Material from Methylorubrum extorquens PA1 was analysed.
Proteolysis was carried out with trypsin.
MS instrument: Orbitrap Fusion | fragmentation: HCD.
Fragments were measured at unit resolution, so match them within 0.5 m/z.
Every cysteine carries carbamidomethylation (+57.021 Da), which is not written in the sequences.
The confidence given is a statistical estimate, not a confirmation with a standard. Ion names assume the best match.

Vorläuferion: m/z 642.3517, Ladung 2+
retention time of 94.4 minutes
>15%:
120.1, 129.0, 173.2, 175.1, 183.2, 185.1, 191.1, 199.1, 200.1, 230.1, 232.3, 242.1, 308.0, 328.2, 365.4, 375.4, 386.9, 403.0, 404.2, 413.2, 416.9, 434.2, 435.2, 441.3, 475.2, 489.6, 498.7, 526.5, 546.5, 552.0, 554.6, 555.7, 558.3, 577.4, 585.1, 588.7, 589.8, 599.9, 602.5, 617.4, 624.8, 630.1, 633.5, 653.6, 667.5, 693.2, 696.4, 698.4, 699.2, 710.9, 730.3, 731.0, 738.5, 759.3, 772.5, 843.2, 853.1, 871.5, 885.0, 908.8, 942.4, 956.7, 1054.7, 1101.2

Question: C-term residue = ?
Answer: R, arginine.

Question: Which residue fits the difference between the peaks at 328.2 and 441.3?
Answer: Gap: 113.1 | Match: leucine or isoleucine (L/I) | Residue mass: 113.1

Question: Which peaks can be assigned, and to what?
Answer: 175.1 y1 | 232.3 y2 | 404.2 y4 | 475.2 y5 | 546.5 y6 | 617.4 y7 | 730.3 y8 | 843.2 y9 | 956.7 y10 | 328.2 b3 | 441.3 b4 | 667.5 b6 | 738.5 b7 | 185.1 a2 | 633.5 precursor-18^2+

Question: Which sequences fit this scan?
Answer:
  [Gln->pyro-Glu]-QTDLLLAAAATGR [very high, 99%]

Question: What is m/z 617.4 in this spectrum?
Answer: For m/z 617.4, the assignment is y7: the last 7 residues (AAAATGR), charge 1+.

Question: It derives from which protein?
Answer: 2-dehydro-3-deoxyphosphooctonate aldolase (kdsA, A0A2N9AR32), residues 127 to 139.

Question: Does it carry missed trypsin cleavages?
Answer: No.

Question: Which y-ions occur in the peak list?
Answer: y1, y2, y4, y5, y6, y7, y8, y9 and y10.